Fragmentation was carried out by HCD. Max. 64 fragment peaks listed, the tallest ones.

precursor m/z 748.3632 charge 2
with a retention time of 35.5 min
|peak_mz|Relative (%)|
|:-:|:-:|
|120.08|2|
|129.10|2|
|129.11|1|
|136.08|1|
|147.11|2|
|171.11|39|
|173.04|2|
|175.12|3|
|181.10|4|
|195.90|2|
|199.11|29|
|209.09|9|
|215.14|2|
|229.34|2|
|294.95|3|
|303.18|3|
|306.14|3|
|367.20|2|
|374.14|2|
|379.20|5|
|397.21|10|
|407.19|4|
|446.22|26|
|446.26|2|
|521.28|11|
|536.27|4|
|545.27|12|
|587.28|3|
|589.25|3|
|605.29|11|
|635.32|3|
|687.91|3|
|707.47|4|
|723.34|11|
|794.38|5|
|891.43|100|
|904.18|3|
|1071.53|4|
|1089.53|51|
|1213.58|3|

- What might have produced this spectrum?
  (pyro)-QPPTPTPASDAFQR
Conf.: 0.99

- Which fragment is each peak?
  y8: 891.43
y10: 1089.53
int PT-CO: 171.11
int PT: 199.11
y8^2+: 446.22
y10^2+: 545.27
b6: 605.29
y4: 521.28
y6: 723.34
int PTPT: 397.21
b2: 209.09
y7: 794.38
a4: 379.20
b4: 407.19
y10-H2O: 1071.53
y10-H2O^2+: 536.27
a2: 181.10
b6-H2O: 587.28
b3: 306.14
y2: 303.18
y12-H2O^2+: 635.32
y1: 175.12
int PTPA: 367.20
imm F: 120.08
imm R: 129.11